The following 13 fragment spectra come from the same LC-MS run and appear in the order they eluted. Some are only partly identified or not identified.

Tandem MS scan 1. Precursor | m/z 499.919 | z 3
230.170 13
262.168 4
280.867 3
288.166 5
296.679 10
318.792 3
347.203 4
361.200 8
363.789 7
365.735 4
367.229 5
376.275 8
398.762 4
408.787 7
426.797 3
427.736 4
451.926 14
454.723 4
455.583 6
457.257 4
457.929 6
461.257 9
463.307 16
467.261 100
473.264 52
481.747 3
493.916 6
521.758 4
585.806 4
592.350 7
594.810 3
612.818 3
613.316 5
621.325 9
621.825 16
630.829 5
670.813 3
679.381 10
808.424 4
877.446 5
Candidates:
* [TMT6plex]-HRS[Phospho]ESESK[TMT6plex] [98%]
Monoisotopic mass: 1496.7390 Da
Peak labels:
ion	m/z
y1	376.275
y2	463.307
y3	592.350
y3(2+)	296.679
y4	679.381
y5	808.424
b1	367.229
b2(2+)	262.168
y3-NH3(2+)	288.166
y6-H3PO4	877.446
b4-H3PO4(2+)	361.200
precursor-H3PO4(3+)	467.261
precursor-H2O(3+)	493.916
cleaved tag	230.170

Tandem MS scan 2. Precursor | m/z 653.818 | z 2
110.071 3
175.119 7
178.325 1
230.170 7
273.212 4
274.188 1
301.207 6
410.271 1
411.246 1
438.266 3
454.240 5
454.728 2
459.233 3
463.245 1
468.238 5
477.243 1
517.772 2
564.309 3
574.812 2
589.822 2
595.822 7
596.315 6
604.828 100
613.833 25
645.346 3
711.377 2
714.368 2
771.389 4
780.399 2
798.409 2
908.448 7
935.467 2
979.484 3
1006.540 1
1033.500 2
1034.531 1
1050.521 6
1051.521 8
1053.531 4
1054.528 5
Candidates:
* [TMT6plex]-AHGS[Phospho]FSHVR [98%]
Monoisotopic mass: 1305.6182 Da
Peak labels:
ion	m/z
y1	175.119
y2	274.188
y3	411.246
y5	645.346
b1	301.207
b2	438.266
y6-H3PO4	714.368
y7-H3PO4	771.389
y8-H3PO4	908.448
y8-H3PO4(2+)	454.728
b4-H3PO4	564.309
b5-H3PO4	711.377
b6-H3PO4	798.409
b7-H3PO4	935.467
b7-H3PO4(2+)	468.238
b8-H3PO4	1034.531
b8-H3PO4(2+)	517.772
a1	273.212
a2	410.271
precursor-H3PO4(2+)	604.828
immonium H	110.071
cleaved tag	230.170

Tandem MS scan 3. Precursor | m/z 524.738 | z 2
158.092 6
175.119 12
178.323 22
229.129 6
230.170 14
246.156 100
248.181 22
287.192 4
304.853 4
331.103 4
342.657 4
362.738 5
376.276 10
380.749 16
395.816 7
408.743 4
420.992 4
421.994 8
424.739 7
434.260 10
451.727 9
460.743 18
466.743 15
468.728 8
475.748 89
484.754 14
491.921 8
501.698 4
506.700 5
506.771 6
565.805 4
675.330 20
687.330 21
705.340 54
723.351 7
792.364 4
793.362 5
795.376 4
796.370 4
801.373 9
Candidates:
* [TMT6plex]-GFSS[Phospho]DAR [75%]
* [TMT6plex]-GFS[Phospho]SDAR [20%]
Peak labels, assuming the first:
ion	m/z
y1	175.119
y2	246.156
b1	287.192
b2	434.260
y1-NH3	158.092
y2-NH3	229.129
b5-H3PO4	705.340
precursor-H3PO4(2+)	475.748
cleaved tag	230.170

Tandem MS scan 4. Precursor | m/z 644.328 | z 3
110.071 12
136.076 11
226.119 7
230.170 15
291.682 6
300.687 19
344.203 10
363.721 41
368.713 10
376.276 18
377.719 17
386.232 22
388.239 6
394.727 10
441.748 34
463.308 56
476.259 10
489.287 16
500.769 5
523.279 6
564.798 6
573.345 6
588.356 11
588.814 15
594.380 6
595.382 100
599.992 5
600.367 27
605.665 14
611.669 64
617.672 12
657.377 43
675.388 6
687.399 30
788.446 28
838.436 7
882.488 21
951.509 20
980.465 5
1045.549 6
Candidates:
* [TMT6plex]-SATVS[Phospho]PQYTSHSK[TMT6plex] [99%]
Monoisotopic mass: 1929.9603 Da
Peak labels:
ion	m/z
y1	376.276
y2	463.308
y3	600.367
y3(2+)	300.687
y4	687.399
y4(2+)	344.203
y5	788.446
y5(2+)	394.727
y6	951.509
y6(2+)	476.259
y8(2+)	588.814
b2	388.239
b3	489.287
b4	588.356
b7	980.465
y3-H2O(2+)	291.682
b5-H3PO4	657.377
b7-H3PO4	882.488
b8-H3PO4	1045.549
precursor-H3PO4(3+)	611.669
int. PQ	226.119
immonium H	110.071
immonium Y	136.076
cleaved tag	230.170

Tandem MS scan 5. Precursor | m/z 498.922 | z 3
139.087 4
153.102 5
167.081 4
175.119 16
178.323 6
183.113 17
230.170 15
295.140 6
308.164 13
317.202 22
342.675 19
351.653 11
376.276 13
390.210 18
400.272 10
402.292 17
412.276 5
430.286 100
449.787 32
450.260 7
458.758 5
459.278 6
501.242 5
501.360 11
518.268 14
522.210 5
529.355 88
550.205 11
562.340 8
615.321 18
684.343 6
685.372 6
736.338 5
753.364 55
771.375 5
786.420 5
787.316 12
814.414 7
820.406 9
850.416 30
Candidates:
* [TMT6plex]-SIVPSS[Phospho]PQSQR [95%]
Monoisotopic mass: 1493.7442 Da
Peak labels:
ion	m/z
y1	175.119
y3	390.210
y4	518.268
y5	615.321
y5(2+)	308.164
b1	317.202
b2	430.286
b3	529.355
y4-NH3	501.242
y6-H3PO4	684.343
y6-H3PO4(2+)	342.675
y7-H3PO4	771.375
b2-H2O	412.276
a2	402.292
a3	501.360
cleaved tag	230.170

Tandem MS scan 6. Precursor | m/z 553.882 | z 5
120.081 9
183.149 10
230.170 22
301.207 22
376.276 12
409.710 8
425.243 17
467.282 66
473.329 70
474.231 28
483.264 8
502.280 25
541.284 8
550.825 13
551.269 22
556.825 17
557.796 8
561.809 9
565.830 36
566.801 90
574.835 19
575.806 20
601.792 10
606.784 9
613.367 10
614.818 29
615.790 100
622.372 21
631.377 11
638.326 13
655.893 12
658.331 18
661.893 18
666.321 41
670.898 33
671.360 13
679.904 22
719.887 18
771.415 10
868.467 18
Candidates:
* [TMT6plex]-APS[Phospho]PREPGEPPLFSRPST[Phospho]PK[TMT6plex] [65%]
* [TMT6plex]-APS[Phospho]PREPGEPPLFSRPS[Phospho]TPK[TMT6plex] [15%]
* [TMT6plex]-APS[Phospho]PREPGEPPLFS[Phospho]RPSTPK[TMT6plex] [15%]
Peak labels, assuming the first:
ion	m/z
y1	376.276
y2	473.329
y7(2+)	541.284
y8(2+)	614.818
y9(2+)	671.360
y10(2+)	719.887
b1	301.207
b5(2+)	409.710
b6(2+)	474.231
b8(2+)	551.269
b9(2+)	615.790
y8-H3PO4(2+)	565.830
y9-H3PO4(2+)	622.372
y10-H3PO4(2+)	670.898
b3-H3PO4	467.282
b6-H3PO4(2+)	425.243
b8-H3PO4(2+)	502.280
b9-H3PO4(2+)	566.801
b9-H2O(2+)	606.784
int. PREPGE	666.321
immonium F	120.081
cleaved tag	230.170

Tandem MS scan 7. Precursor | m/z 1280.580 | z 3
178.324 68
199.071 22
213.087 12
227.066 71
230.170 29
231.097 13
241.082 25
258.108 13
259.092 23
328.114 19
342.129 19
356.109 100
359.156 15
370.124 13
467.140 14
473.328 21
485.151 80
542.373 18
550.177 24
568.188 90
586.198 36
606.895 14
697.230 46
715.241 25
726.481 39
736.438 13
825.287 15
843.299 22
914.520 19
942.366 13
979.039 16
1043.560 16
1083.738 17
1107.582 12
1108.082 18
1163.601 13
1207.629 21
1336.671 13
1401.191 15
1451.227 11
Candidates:
* [Acetyl]-S[Phospho]DEETEQVEEEAQEEEEVQEEEK[TMT6plex]PRPK[TMT6plex] [90%]
Monoisotopic mass: 3838.7199 Da
Peak labels:
ion	m/z
y2	473.328
y4	726.481
y5	1083.738
y5(2+)	542.373
y6(2+)	606.895
y14(2+)	1107.582
b2-H3PO4	227.066
b3-H3PO4	356.109
b4-H3PO4	485.151
b5-H3PO4	586.198
b6-H3PO4	715.241
b7-H3PO4	843.299
b8-H3PO4	942.366
int. ET-H2O	213.087
int. ET	231.097
int. EE-H2O	241.082
int. EQ	258.108
int. EE	259.092
int. TEQ	359.156
cleaved tag	230.170
y14(2+) iso1	1108.082

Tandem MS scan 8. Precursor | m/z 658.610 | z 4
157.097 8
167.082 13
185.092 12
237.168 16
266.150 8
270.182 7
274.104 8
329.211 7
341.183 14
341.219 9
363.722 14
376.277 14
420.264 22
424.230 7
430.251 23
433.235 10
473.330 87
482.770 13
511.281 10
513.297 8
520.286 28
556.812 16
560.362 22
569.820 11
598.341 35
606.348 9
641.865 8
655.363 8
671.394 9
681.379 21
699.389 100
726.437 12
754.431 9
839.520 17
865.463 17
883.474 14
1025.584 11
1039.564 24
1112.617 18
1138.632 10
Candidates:
* [TMT6plex]-EAPATPSVGVIAVSGEIS[Phospho]PSPK[TMT6plex] [99%]
Monoisotopic mass: 2630.3974 Da
Peak labels:
ion	m/z
y1	376.277
y2	473.330
y2(2+)	237.168
y3	560.362
y4(2+)	329.211
b2	430.251
b4	598.341
b5	699.389
b7	883.474
b9	1039.564
b10	1138.632
y5-H3PO4	726.437
y5-H3PO4(2+)	363.722
y6-H3PO4	839.520
y6-H3PO4(2+)	420.264
y8-H3PO4	1025.584
y8-H3PO4(2+)	513.297
y9-H3PO4	1112.617
y9-H3PO4(2+)	556.812
y10-H3PO4(2+)	606.348
y11-H3PO4(2+)	641.865
b5-H2O	681.379
b7-H2O	865.463
a5	671.394
int. VG	157.097
int. PS-H2O	167.082
int. PS	185.092
int. GVI	270.182
int. SGE	274.104
int. APAT	341.183
int. GVIA	341.219

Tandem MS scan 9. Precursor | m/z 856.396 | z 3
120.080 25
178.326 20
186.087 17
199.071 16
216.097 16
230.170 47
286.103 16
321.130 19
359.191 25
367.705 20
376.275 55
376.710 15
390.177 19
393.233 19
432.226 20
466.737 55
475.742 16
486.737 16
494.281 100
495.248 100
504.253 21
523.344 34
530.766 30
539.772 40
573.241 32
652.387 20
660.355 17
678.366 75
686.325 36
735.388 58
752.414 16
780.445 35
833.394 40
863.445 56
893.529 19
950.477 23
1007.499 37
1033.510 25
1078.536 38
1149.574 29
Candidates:
* [TMT6plex]-YTPSGQSGAAASESLFIS[Phospho]NHAY [99%]
Monoisotopic mass: 2566.1580 Da
Peak labels:
ion	m/z
y3	390.177
b1	393.233
b2	494.281
b4	678.366
b5	735.388
b6	863.445
b7	950.477
b8	1007.499
b9	1078.536
b10	1149.574
y5-H3PO4	573.241
y6-H3PO4	686.325
y7-H3PO4	833.394
y9-H3PO4	1033.510
b4-H2O	660.355
int. GQ	186.087
int. QS	216.097
immonium F	120.080
cleaved tag	230.170

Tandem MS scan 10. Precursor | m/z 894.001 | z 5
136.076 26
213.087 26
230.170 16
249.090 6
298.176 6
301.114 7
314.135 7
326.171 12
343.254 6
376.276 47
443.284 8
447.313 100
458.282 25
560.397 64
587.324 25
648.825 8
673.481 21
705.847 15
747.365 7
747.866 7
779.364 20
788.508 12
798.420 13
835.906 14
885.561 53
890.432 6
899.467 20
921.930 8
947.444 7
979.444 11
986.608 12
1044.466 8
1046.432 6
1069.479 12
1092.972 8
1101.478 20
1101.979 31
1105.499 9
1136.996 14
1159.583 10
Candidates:
* [TMT6plex]-IDEPNTPYHNM[Oxidation]IGDDEDAY[Phospho]SDSEGNEVM[Oxidation]TPDILAK[TMT6plex] [40%]
* [TMT6plex]-IDEPNTPYHNM[Oxidation]IGDDEDAYSDS[Phospho]EGNEVM[Oxidation]TPDILAK[TMT6plex] [30%]
* [TMT6plex]-IDEPNTPYHNM[Oxidation]IGDDEDAYS[Phospho]DSEGNEVM[Oxidation]TPDILAK[TMT6plex] [25%]
Peak labels, assuming the first:
ion	m/z
y1	376.276
y2	447.313
y3	560.397
y4	673.481
y5	788.508
y6	885.561
y6(2+)	443.284
y7	986.608
b1	343.254
b2	458.282
b3	587.324
b5	798.420
b6	899.467
b8	1159.583
b9(2+)	648.825
b10(2+)	705.847
b11(2+)	779.364
b12(2+)	835.906
b14(2+)	921.930
b15(2+)	979.444
b17(2+)	1101.478
b18(2+)	1136.996
b17-NH3(2+)	1092.972
int. PD	213.087
int. M[Oxidation]T	249.090
int. EGN	301.114
int. TPD	314.135
int. PDI	326.171
immonium Y	136.076
cleaved tag	230.170
b17(2+) iso1	1101.979

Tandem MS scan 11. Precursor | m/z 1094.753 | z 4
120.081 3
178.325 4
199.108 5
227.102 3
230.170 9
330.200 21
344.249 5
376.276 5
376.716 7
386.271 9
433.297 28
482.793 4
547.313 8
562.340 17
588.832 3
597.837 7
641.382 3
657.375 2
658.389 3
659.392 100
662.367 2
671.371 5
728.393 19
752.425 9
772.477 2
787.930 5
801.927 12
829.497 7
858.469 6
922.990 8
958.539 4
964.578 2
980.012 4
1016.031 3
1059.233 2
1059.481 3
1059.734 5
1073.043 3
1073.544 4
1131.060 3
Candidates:
* [TMT6plex]-RPPGDVLETFNFLENADDS[Phospho]DEEENDM[Oxidation]IEGIPEGK[TMT6plex] [99%]
Monoisotopic mass: 4374.9769 Da
Peak labels:
ion	m/z
y1	376.276
y2	433.297
y3	562.340
y4	659.392
y4(2+)	330.200
y5	772.477
y6	829.497
y7	958.539
b1	386.271
b5	752.425
b5(2+)	376.716
b7	964.578
b7(2+)	482.793
b8(2+)	547.313
b9(2+)	597.837
b10(2+)	671.371
b11(2+)	728.393
b12(2+)	801.927
b13(2+)	858.469
b14(2+)	922.990
b15(2+)	980.012
b17(2+)	1073.043
y4-H2O	641.382
b9-H2O(2+)	588.832
b10-H2O(2+)	662.367
int. PE-CO	199.108
int. PE	227.102
immonium F	120.081
cleaved tag	230.170
b17(2+) iso1	1073.544

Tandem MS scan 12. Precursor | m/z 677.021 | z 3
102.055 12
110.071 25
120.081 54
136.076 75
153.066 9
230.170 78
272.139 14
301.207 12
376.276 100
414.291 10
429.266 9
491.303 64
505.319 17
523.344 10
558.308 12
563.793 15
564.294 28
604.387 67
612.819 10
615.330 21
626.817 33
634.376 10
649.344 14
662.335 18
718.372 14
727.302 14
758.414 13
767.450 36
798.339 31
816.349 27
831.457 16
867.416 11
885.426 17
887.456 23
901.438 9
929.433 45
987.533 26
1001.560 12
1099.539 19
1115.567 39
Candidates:
* [TMT6plex]-FS[Phospho]GGSAIIGYYLDK[TMT6plex] [95%]
Monoisotopic mass: 2028.0375 Da
Peak labels:
ion	m/z
y1	376.276
y2	491.303
y3	604.387
y4	767.450
y6	987.533
b6	816.349
b7	929.433
b9	1099.539
b5-H2O	727.302
b6-H3PO4	718.372
b6-H2O	798.339
b7-H3PO4	831.457
b9-H3PO4	1001.560
a7	901.438
immonium F	120.081
immonium Y	136.076
cleaved tag	230.170

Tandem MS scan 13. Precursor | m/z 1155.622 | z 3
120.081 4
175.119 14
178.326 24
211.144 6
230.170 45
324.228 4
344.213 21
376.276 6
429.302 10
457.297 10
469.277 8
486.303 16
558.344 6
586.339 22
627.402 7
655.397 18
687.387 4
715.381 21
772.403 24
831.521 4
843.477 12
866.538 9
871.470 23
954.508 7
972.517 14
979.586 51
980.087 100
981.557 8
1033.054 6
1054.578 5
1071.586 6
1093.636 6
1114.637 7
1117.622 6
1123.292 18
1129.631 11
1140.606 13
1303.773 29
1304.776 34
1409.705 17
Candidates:
* [TMT6plex]-NLEEGVTVS[Phospho]PGDPEAK[TMT6plex]PLIFTFVPTLR [99%]
Monoisotopic mass: 3463.8410 Da
Peak labels:
ion	m/z
y1	175.119
y4	486.303
y9	1093.636
y11	1303.773
y13(2+)	866.538
y15(2+)	979.586
b1	344.213
b2	457.297
b3	586.339
b4	715.381
b5	772.403
b6	871.470
b7	972.517
b8	1071.586
y4-NH3	469.277
b7-H2O	954.508
b9-H3PO4	1140.606
b12-H3PO4	1409.705
a2	429.302
a3	558.344
a4	687.387
a6	843.477
int. PL	211.144
int. PLI	324.228
int. PEAK[TMT6plex]	655.397
immonium F	120.081
cleaved tag	230.170
y15(2+) iso1	980.087
y11 iso1	1304.776

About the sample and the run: The sample analysed here came from Mus musculus. Recorded for this sample: strain: C57BL/6J; material: quadriceps muscle; extract: TiO2 phosphopeptide enrichment (acetyl-lysine flow-through); sex: male; mixed groups: young, aged, aged + Corylin, pooled reference. Enzyme: trypsin. The measurements were made on Orbitrap Fusion Lumos.